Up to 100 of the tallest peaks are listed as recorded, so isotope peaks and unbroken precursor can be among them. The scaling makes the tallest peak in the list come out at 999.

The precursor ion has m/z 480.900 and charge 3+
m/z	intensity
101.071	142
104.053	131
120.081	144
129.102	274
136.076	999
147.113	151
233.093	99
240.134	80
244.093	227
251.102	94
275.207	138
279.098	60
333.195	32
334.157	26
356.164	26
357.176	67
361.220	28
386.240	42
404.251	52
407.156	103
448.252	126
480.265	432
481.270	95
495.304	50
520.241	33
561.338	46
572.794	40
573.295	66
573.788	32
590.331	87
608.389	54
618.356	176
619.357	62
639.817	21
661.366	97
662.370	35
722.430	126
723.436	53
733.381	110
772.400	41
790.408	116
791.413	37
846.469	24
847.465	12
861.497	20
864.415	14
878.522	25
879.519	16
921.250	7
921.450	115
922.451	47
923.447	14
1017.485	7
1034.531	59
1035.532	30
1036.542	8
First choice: YDQLMEAWEKK
Chance of being right: 0.99
PTMs: none; Formula: C65H97N15O20S; Monoisotopic mass: 1439.6755 Da; Backbone bonds with an ion: 9 of 10; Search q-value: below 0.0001
Interpreted peaks: y1 147.113, y2 275.207, y3 404.251, y4 590.331, y5 661.366, y6 790.408, y7 921.450, y8 1034.531, b2 279.098, b3 407.156, b4 520.241, y1-H2O 129.102, y3-H2O 386.240, y6-H2O 772.400, y9-H2O(2+) 572.794, a2 251.102, int DQ 244.093, int DQL 357.176, immonium Q 101.071, immonium M 104.053, immonium Y 136.076, y5 iso1 662.370, y6 iso1 791.413, y7 iso1 922.451, y7 iso2 923.447, y8 iso1 1035.532, y8 iso2 1036.542

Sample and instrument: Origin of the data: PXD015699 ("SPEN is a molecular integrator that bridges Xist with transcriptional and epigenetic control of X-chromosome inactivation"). Sample organism: Mus musculus. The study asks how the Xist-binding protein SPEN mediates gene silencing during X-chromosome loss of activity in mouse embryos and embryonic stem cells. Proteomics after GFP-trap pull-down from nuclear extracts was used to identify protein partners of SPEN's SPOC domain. Recorded for this sample: material: nuclear extract; extract: GFP-trap immunoprecipitate. Proteins were cut into peptides with trypsin. Instrument = Q Exactive HF-X; fragmentation = HCD.